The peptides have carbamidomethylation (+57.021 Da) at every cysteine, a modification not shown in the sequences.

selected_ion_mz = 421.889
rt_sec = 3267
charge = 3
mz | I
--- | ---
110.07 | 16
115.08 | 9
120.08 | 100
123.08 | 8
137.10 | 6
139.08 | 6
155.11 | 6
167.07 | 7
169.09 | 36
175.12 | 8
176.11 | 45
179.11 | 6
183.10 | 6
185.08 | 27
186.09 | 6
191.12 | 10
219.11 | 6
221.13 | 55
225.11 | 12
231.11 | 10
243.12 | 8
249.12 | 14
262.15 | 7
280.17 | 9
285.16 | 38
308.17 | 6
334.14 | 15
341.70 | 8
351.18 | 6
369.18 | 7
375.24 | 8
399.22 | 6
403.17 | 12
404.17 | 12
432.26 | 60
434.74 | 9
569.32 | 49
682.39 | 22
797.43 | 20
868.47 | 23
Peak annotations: 175.12 y1 +R, 262.15 y2 +S, 375.24 y3 +I, 432.26 y4 +G, 569.32 y5 +H, 285.16 y5^2, 682.39 y6 +I, 341.70 y6^2, 797.43 y7 +D, 399.22 y7^2, 868.47 y8 +A, 434.74 y8^2, 249.12 b2 +FT, 231.11 b2-18, 221.13 a2, 191.12 internal-FA-28, 219.11 internal-FA, 308.17 internal-IHG, 334.14 internal-FAD, 110.07 Imm-H, 120.08 Imm-F
Likeliest peptide: FTFADIHGISR
Estimated probability: 0.99
Lower-ranked matches: n/a
Mods: none
Monoisotopic mass: 1262.6408 Da
Matched intensity: 68%
Cleavages seen: 9 of 10
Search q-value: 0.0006
Measured neutral mass: 1262.645 Da

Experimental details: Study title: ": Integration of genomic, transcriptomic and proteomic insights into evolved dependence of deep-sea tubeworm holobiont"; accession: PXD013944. Recorded for this sample: organism: Paraescarpia echinospica with endosymbiont; material: trophosome; setting: deep-sea cold seep. Digestion of the proteins employed trypsin. The measurements were made on LTQ Orbitrap.